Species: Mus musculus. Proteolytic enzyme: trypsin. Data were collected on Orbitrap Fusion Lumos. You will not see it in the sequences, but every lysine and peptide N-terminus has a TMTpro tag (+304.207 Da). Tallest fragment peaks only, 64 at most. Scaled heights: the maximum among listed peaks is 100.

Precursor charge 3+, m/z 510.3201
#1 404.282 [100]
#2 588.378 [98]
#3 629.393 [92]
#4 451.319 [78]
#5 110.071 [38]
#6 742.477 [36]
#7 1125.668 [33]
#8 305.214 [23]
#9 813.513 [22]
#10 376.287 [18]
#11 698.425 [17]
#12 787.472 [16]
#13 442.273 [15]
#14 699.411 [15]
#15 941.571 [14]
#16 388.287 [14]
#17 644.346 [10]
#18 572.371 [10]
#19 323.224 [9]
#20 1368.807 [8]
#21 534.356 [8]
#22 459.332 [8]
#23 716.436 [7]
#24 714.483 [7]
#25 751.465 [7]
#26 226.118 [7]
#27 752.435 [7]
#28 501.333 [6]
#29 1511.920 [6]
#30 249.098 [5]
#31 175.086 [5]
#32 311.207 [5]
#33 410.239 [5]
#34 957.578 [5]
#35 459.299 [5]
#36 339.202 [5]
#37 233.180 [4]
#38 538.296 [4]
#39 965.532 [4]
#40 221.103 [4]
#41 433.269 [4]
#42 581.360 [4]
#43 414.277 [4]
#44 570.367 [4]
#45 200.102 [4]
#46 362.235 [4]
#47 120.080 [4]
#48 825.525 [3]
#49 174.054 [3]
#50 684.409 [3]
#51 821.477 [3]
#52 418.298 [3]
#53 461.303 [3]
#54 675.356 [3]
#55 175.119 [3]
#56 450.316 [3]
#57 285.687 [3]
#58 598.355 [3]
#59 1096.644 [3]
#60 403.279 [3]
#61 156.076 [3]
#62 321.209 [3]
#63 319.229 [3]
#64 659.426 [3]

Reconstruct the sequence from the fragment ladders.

For precursor m/z 510.3201 and charge 3+: neutral mass 1527.938 Da.

Reading from the C-terminal end, the y series starts at water plus a proton (19.018):
y1 451.319: +432.301 = K(+304.21)
y2 588.378: +137.059 = H
y3 716.436: +128.058 = Q
y4 787.472: +71.036 = A
y6 957.578: +170.106 = a gap, perhaps A + V, or G + L/I
y8 1125.668: +168.090 = a gap, perhaps A + P
How far from the last y ion to MH+? 403.28 = V with the terminal +304.21

Stepping through the b ions from the N-terminus, beginning from a proton (1.007):
b1 404.282: +403.275 = V with the terminal +304.21
b2 501.333: +97.051 = P
b3 572.371: +71.038 = A
b4 629.393: +57.022 = G
b5 742.477: +113.084 = L/I
b6 813.513: +71.036 = A
b7 941.571: +128.058 = Q
Taking water and the last b ion from MH+ leaves 569.36 = a gap, perhaps H + K(+304.21)

The peptide matched here is VPAGLAQHK; its mass is calculated as 1527.938 Da. Telling L from I takes more than these masses.

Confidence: 0.99
Ions assigned: 110.071 = imm H, 200.102 = internal AQ, 226.118 = internal PAG, 305.214 = tag ion, 339.202 = internal PAGL, 376.287 = a1, 404.282 = b1, 410.239 = internal PAGLA, 442.273 = y5-NH3++, 451.319 = y1, 501.333 = b2, 538.296 = internal PAGLAQ, 570.367 = y2-H2O, 572.371 = b3, 588.378 = y2, 629.393 = b4, 698.425 = y3-H2O, 699.411 = y3-NH3, 714.483 = a5, 716.436 = y3, 742.477 = b5, 787.472 = y4, 813.513 = b6, 941.571 = b7, 957.578 = y6, 1125.668 = y8